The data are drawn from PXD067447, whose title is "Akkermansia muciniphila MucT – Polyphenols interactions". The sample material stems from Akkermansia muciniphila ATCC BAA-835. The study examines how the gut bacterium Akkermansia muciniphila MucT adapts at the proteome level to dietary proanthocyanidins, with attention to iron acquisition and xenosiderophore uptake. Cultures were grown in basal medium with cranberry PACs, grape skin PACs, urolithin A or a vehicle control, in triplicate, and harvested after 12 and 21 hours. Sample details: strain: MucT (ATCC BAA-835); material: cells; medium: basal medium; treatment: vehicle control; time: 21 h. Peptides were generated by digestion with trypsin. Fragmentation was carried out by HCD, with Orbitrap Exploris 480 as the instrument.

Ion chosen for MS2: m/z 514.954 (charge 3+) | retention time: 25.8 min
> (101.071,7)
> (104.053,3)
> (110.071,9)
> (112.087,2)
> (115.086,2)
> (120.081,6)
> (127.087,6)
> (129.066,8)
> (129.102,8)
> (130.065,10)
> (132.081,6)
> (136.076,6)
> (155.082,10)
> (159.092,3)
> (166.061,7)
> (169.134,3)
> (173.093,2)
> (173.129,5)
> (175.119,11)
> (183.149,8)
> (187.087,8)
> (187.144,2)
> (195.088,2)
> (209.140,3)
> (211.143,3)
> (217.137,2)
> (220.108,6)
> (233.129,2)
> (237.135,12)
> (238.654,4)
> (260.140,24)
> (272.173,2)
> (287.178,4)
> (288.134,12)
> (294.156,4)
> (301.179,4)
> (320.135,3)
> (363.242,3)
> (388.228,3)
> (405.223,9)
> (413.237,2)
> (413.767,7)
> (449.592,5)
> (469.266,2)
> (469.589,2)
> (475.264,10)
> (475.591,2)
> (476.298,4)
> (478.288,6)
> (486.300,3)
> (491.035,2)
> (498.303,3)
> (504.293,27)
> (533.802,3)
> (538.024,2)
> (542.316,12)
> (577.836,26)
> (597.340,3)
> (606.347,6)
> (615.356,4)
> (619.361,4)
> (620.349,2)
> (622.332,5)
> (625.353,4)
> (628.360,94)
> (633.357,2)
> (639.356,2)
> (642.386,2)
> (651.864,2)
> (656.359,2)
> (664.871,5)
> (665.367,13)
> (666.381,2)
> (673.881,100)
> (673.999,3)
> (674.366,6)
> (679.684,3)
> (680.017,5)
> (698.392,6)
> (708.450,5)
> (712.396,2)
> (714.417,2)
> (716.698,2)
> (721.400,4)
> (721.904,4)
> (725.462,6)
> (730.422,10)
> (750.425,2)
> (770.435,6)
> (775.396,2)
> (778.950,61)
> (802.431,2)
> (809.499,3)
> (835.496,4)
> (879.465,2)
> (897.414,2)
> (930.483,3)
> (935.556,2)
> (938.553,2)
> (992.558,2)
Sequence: TWTAQETPLLARR - 99%
PTMs: none
Share of listed intensity explained: 31%
Cleavages seen: 8 of 12
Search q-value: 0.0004
Organism: Akkermansia muciniphila
Neutral mass: 1541.840 Da
Stretches of unproven order: P8-R12
Fragment assignments: 628.360 is y11++; 577.836 is y10++; 260.140 is a2+; 542.316 is y9++; 288.134 is b2+; 175.119 is y1+; 413.767 is y7++; 101.071 is imm(Q); 478.288 is y8++; 708.450 is y6-NH3+; 619.361 is y11-H2O++; 721.904 is y12++ isotope; 721.400 is y12++; 533.802 is y9-NH3++; 159.092 is imm(W); 809.499 is y7-NH3+; 363.242 is y6++; 112.087 is imm(R-NH3); 712.396 is y12-H2O++; 897.414 is b8-H2O+
Probable second peptide in the scan: VHGPIPLPTRIEKFSVNR, 4+, precursor 515.80. Ions: 237.135 is b2+; 294.156 is b3+; 388.228 is y3+; 475.264 is y4+; 504.293 is b5+; 622.332 is y5+; 750.425 is y6+; 879.465 is y7+; 992.558 is y8+